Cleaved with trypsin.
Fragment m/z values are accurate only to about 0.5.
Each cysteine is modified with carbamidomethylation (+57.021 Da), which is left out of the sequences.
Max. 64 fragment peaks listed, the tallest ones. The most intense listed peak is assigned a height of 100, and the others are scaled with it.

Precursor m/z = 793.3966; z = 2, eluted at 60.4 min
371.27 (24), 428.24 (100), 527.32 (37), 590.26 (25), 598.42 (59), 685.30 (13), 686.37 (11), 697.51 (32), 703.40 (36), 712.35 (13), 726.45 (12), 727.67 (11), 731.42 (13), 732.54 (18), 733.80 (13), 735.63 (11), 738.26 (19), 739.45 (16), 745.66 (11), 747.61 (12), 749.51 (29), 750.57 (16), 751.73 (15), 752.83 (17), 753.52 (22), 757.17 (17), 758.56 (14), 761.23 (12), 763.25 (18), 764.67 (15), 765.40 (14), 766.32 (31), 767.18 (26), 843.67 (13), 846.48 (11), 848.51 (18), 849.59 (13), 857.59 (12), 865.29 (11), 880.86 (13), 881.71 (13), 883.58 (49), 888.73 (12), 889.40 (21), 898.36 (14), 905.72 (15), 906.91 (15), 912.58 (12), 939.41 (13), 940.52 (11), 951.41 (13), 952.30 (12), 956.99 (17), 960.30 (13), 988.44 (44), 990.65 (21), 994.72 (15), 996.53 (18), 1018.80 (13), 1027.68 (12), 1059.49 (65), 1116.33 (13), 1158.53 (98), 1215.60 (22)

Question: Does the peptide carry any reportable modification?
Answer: Yes. What should be reported: cyclisation to pyroglutamate on the N-terminus.

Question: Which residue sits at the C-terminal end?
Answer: The residue is arginine (R).

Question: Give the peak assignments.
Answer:
371.27	y3+
428.24	y4+
527.32	y5+
598.42	y6+
697.51	y7+
883.58	y9+
996.53	y10+
590.26	b5+
703.40	b6+
889.40	b8+
988.44	b9+
1059.49	b10+
1158.53	b11+
1215.60	b12+
685.30	b6-H2O+

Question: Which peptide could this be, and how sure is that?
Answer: [-17.0265]-QGYEEIGEVAVGPVR (0.99)